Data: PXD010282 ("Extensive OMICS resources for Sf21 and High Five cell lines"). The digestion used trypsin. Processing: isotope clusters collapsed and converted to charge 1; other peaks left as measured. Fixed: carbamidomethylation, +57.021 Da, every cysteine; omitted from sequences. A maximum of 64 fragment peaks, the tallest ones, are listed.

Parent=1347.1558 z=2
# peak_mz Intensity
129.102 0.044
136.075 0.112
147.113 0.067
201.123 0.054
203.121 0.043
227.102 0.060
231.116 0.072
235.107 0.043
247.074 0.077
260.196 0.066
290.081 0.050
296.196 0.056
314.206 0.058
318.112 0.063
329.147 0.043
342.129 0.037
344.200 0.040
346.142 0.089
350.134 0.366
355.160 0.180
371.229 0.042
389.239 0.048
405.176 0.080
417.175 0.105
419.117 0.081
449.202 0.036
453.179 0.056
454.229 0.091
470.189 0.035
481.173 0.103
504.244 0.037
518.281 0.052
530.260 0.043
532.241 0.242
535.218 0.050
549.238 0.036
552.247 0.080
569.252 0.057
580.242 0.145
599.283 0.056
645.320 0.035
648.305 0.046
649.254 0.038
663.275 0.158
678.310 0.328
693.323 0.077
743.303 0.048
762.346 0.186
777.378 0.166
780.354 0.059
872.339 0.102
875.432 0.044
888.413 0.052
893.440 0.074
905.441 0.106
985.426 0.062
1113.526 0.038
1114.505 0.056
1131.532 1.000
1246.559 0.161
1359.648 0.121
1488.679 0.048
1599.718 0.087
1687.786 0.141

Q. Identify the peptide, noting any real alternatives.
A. YADMVISLLAQELDPEQVCEELK
Confidence: 0.99
Not ruled out: none

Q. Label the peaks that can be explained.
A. 129.10: y1-H2O, 136.08: immonium Y, 147.11: y1, 201.12: int(IS), 203.12: int(MV-CO), 227.10: int(PE), 231.12: int(MV), 235.11: b2, 247.07: int(DM), 260.20: y2, 290.08: int(CE), 296.20: int(ISL-H2O), 314.21: int(ISL), 318.11: int(ADM), 329.15: int(AQE), 342.13: int(DPE), 344.20: int(MVI), 346.14: int(DMV), 350.13: b3, 355.16: int(PEQ), 371.23: y3-H2O, 389.24: y3, 453.18: a4, 454.23: int(PEQV), 470.19: int(DPEQ), 481.17: b4, 518.28: y4, 552.25: a5, 580.24: b5, 678.31: y5, 693.32: b6, 743.30: int(PEQVCE), 762.35: b7-H2O, 777.38: y6, 780.35: b7, 875.43: b8-H2O, 888.41: y7-NH3, 893.44: b8, 905.44: y7, 1113.53: y9-H2O, 1114.51: y9-NH3, 1131.53: y9, 1246.56: y10, 1359.65: y11, 1488.68: y12, 1599.72: y13-NH3, 1687.79: y14

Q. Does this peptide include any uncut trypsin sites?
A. No, none.

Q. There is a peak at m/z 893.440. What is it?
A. The annotation at m/z 893.440 is b8, which stands for the first 8 residues (YADMVISL), charge 1+.